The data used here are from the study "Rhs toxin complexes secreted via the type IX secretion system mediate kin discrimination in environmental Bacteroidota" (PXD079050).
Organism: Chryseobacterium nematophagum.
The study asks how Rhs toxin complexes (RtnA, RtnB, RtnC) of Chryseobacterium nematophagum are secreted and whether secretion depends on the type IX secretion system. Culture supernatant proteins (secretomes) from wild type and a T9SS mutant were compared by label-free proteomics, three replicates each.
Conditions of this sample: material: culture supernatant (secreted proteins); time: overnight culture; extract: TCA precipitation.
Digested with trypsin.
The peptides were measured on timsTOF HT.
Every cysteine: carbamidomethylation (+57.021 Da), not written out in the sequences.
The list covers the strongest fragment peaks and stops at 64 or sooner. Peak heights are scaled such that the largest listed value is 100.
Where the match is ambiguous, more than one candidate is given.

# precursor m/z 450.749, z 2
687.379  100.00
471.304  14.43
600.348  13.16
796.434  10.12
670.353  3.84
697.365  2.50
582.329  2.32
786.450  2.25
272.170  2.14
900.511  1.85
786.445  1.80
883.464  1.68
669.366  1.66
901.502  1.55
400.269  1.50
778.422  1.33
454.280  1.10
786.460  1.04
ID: NVSEAKPR
Reliability: near certain
Share of listed intensity explained: 86% | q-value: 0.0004 | From protein: RNA-binding protein (D1631_10345, A0A3M7TI25) | Position in protein: 72-79 | Taxon: Chryseobacterium nematophagum
Explained peaks: {"272.170": "y2", "400.269": "y3", "454.280": "y4-NH3", "471.304": "y4", "582.329": "y5-H2O", "600.348": "y5", "669.366": "y6-H2O", "670.353": "y6-NH3", "687.379": "y6", "786.445": "y7"}